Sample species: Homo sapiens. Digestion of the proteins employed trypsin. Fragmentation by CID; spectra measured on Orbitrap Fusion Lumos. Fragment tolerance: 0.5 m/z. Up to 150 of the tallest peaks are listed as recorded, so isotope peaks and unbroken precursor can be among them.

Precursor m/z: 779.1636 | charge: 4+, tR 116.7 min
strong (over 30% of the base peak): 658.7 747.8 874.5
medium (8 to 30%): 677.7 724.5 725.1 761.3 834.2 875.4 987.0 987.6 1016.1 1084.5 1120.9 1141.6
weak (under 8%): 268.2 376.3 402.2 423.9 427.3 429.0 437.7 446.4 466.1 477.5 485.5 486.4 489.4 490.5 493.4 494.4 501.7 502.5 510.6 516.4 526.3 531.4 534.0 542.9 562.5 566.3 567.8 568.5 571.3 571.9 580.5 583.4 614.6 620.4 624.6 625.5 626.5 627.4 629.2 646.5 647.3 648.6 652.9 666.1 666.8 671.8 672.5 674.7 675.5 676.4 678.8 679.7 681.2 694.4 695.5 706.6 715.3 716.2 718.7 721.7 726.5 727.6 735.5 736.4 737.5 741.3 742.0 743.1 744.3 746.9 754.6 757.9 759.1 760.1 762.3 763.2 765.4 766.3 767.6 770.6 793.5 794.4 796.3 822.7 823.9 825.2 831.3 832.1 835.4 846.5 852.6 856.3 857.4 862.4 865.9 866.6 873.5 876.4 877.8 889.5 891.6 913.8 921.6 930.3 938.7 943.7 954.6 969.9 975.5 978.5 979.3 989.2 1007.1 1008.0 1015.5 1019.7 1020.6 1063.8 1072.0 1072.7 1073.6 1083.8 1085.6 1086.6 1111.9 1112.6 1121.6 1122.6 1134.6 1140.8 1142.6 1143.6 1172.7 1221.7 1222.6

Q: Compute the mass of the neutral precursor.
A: 3112.625 Da, the result of (m/z minus 1.00728) times 4.

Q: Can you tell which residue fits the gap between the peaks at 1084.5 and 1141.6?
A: The difference is 57.1, which corresponds to glycine (G), residue mass 57.0.

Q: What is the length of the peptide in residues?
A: Peptide length = 24 residues.

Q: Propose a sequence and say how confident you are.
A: [TMT6plex]-GDEDDIPLGPQSNVSLLDQHQHLK[TMT6plex] (prob. 0.99)

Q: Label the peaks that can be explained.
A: y6++ = 510.6 | y7++ +D = 567.8 | y8++ +L = 624.6 | y9++ +L = 681.2 | y10++ +S = 724.5 | y12++ +NV = 831.3 | y15++ +PQS = 987.0 | y15+++ = 658.7 | y16++ +G = 1015.5 | y16+++ = 677.7 | y17++ +L = 1072.0 | y18++ +P = 1120.9 | y18+++ = 747.8 | b5 = 761.3 | b8 +IPL = 1084.5 | b9 +G = 1141.6 | b12++ +PQS = 727.6 | b14++ +NV = 834.2 | b6 or y13++ = 874.5 | b5 isotope = 762.3 | b8 isotope = 1085.6 | b9 isotope = 1142.6

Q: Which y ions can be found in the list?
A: y6, y7, y8, y9, y10, y12, y15, y16, y17 and y18.

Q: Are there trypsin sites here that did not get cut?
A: No missed sites.